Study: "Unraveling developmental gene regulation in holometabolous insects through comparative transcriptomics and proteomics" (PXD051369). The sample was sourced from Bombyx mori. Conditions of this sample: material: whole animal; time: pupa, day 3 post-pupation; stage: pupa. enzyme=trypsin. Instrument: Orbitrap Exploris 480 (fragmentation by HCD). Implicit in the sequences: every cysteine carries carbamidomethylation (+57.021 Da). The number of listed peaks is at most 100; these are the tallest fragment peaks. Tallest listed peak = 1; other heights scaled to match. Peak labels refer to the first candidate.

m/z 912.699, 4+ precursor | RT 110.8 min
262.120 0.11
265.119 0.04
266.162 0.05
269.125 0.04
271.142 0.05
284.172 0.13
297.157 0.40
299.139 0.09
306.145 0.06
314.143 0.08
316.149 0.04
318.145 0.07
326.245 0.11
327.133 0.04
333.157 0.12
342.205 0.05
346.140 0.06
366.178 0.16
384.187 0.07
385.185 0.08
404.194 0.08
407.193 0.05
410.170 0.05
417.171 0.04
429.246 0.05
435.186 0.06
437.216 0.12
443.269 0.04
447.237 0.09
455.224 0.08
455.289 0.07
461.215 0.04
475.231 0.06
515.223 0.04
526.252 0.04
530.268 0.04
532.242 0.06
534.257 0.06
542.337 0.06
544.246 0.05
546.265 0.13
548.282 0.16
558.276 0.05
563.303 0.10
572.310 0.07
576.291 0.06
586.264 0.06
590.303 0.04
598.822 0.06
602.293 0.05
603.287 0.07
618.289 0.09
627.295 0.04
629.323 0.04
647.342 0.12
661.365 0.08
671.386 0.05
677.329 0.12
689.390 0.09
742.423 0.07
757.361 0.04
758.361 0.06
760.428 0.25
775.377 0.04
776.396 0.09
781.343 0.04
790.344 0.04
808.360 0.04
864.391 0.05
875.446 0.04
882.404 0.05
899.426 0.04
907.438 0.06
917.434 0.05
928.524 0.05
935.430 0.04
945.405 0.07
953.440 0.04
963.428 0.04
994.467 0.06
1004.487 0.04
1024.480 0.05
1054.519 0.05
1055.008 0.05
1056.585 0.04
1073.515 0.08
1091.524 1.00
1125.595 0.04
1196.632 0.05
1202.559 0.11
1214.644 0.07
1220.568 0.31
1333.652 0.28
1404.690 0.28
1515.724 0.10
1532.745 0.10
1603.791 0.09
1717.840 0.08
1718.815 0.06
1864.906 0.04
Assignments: int. FN at 262.12, int. YT at 265.12, y2-18 at 266.16, int. AQA at 271.14, y2 at 284.17, int. PAQ at 297.16, int. YY-28 at 299.14, int. SFA at 306.15, b3 at 326.25, int. YY at 327.13, int. AFN at 333.16, int. LVE at 342.21, int. PAQS at 384.19, int. NAQA at 385.19, int. AAFN at 404.19, int. YTAA at 407.19, int. ESFA at 435.19, y3 at 447.24, int. PAQSA at 455.22, b4 at 455.29, int. FNAQ at 461.22, y4-18 at 530.27, int. PSMVE at 544.25, y9(2+) at 546.27, y4 at 548.28, int. PAQSAY at 618.29, b6-18 at 671.39, y5 at 677.33, b6 at 689.39, b7-18 at 742.42, y13-17(2+) at 758.36, b7 at 760.43, y6 at 776.40, y7 at 907.44, b9 at 928.52, y8 at 994.47, y19(2+) at 1054.52, b10 at 1056.59, y9-18 at 1073.52, y9 at 1091.52, b11-18 at 1125.60, b12-18 at 1196.63, y10-18 at 1202.56, b12 at 1214.64, y10 at 1220.57, y11 at 1333.65, y12 at 1404.69, y13-17 at 1515.72, y13 at 1532.75, y14 at 1603.79, y15 at 1717.84, y16 at 1864.91
First choice: ILVESFAPAQSAYYTAAFNAQALEPSMVETYHK, probability 0.99
Mods: none
Share of listed intensity explained: 69%
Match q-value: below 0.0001
Protein: Glutathione S-transferase omega 1 (692819, Q2F689)
Location: 110-142
Measured neutral mass: 3646.767 Da
Residues the ladder does not order: I1-V3, S5-F6, P8-A9, S11-A12, T15-A17, H32-K33